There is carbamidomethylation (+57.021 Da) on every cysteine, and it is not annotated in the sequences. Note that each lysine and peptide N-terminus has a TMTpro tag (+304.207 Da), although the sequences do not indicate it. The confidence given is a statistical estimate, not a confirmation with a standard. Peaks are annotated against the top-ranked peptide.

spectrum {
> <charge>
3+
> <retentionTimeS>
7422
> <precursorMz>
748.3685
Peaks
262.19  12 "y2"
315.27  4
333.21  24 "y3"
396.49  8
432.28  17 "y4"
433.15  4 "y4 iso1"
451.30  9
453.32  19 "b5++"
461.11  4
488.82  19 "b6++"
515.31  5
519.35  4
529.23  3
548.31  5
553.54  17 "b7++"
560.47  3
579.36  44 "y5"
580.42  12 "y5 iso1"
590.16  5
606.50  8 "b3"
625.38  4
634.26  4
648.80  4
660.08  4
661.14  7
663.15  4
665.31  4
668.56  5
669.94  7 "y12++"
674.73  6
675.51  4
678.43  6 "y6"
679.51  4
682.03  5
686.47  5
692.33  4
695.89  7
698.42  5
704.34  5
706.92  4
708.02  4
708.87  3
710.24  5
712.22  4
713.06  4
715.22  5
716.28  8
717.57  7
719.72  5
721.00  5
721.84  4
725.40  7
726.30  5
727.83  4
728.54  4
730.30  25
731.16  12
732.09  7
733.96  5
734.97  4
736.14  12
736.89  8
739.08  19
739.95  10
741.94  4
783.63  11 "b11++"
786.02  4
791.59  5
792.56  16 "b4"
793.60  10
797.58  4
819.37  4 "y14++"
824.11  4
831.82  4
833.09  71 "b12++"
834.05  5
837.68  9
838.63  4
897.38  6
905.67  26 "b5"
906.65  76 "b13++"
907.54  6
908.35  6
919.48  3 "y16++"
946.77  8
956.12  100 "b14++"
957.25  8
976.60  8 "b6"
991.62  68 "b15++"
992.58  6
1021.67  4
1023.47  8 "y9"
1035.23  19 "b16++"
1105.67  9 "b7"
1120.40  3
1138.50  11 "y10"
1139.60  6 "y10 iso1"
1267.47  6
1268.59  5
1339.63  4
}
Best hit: TAEWIAEDDDDVFVASR
Estimated probability: 99%
Close rivals: -
PTMs: only the fixed ones; Calculated monoisotopic mass: 2242.0714 Da; Precursor mass error: +5.4 ppm; Matched intensity: 60%; Bond coverage: 13 of 16; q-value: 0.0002; Protein match: NHS-like protein 2 (NHSL2, Q5HYW2); Species: Homo sapiens; Order not fixed by the main ion series: A2-E3

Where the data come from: Sampled organism(s): Homo sapiens. Proximity labeling screen to identify signaling partners of the G protein alpha subunit Galphaq in HEK293A cells using TurboID fused to wild-type or constitutively active (Q209L) Galphaq, with a plasma membrane-targeted TurboID-CaaX as a non-specific control, each in triplicate. Biotinylated proteins were captured by streptavidin and quantified by TMT10plex multiplexed LC-MS/MS. Biotin labeling (500 µM, 1 h), streptavidin pulldown, on-bead trypsin digestion, TMT10plex labeling, high-pH reversed-phase fractionation into 8 fractions; nano-LC C18 on Orbitrap Fusion with multinotch SPS-MS3; Proteome Discoverer 2.4. Recorded for this sample: strain: HEK293A; material: cells; extract: streptavidin pulldown of biotinylated proteins; multiplexed conditions: Galphaq(Q209L)-TurboID, Galphaq(wild type)-TurboID, TurboID-CaaX control. Enzyme: trypsin. Fragment spectra were generated by CID and measured on Orbitrap Fusion. The fragment scans are low resolution (about ±0.5 m/z).